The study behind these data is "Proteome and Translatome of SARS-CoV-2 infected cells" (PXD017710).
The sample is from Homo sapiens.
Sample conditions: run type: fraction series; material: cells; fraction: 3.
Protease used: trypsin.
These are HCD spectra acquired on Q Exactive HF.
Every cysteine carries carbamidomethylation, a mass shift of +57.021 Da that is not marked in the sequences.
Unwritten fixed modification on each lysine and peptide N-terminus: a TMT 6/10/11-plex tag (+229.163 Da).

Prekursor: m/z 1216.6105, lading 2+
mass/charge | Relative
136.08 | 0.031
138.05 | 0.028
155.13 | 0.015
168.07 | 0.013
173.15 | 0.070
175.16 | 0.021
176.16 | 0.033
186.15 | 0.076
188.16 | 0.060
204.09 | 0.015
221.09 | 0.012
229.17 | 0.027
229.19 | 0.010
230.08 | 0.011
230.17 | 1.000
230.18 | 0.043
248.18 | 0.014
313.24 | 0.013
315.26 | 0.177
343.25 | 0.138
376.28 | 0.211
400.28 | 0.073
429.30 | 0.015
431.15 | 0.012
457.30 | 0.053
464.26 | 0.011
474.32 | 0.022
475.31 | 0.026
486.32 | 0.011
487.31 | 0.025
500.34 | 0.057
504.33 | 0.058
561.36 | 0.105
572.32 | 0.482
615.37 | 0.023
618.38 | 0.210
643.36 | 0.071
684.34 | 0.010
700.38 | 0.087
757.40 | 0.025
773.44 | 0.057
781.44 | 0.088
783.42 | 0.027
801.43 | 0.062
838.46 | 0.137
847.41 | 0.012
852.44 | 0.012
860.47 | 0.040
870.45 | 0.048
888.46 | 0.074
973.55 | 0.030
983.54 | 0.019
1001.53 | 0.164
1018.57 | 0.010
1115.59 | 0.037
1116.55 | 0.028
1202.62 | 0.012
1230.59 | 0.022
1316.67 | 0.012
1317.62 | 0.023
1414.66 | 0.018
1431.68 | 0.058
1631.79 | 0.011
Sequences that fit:
1. IGGDAGTSLNSNDYGYGGQK (prob. 99%)
Modifications: only the fixed ones
Mass error: +1.8 ppm
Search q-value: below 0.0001
Organism: Homo sapiens
Measured neutral mass: 2431.206 Da
Stretches of unproven order: L9-N10
Annotation: 136.08 Y immonium, 221.09 internal-YG, 230.08 internal-ND, 230.17 cleaved tag, 315.26 a1, 343.25 b1, 376.28 y1, 400.28 b2, 429.30 a3, 431.15 internal-NSND, 457.30 b3, 486.32 y2-H2O, 487.31 y2-NH3, 504.33 y2, 561.36 y3, 572.32 b4, 615.37 a5, 618.38 y4, 643.36 b5, 700.38 b6, 773.44 a7, 781.44 y5, 783.42 b7-H2O, 801.43 b7, 838.46 y6, 860.47 a8, 870.45 b8-H2O, 888.46 b8, 983.54 b9-H2O, 1001.53 y7, 1115.59 b10, 1116.55 y8, 1202.62 b11, 1230.59 y9, 1316.67 b12, 1317.62 y10, 1414.66 b13-NH3, 1431.68 b13, 1631.79 y13